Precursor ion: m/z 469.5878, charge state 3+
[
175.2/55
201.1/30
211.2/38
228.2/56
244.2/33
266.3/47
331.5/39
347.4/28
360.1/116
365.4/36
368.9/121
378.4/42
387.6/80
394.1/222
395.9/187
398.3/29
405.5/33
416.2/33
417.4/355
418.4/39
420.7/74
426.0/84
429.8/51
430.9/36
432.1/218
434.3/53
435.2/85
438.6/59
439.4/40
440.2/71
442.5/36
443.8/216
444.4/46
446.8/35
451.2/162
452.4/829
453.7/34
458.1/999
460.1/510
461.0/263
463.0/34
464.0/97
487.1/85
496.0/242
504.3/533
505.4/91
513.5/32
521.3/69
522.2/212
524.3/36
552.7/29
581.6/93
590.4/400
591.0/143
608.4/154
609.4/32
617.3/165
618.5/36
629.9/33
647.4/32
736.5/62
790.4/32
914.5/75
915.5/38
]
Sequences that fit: {"LNHKPAELSGGQR": "99%"}
Modifications: none
Precursor mass error: -0.7 ppm
Matched intensity: 62%
Bond coverage: 9 of 12
Neutral mass: 1405.742 Da
Matched peaks:
y1 175.2
b2 228.2
y3 360.1
y11³⁺ 394.1
b7²⁺ 395.9
y4 417.4
y4 13C 418.4
y12³⁺ 432.1
b8²⁺ 452.4
y9²⁺ 458.1
prec-H2O³⁺ 464.0
b9²⁺ 496.0
y5 504.3
y5 13C 505.4
y10²⁺ 522.2
b10²⁺ 524.3
y11-H2O²⁺ 581.6
b5 or y11²⁺ 590.4
y6 617.3
y6 13C 618.5
y12²⁺ 647.4
b7 790.4
y9 914.5
y9 13C 915.5

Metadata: The study covers Bathymodiolus thermophilus and Bathymodiolus azoricus. Sample details: material: gill tissue. Digest: trypsin. Expect fragment mass errors of up to 0.5 m/z.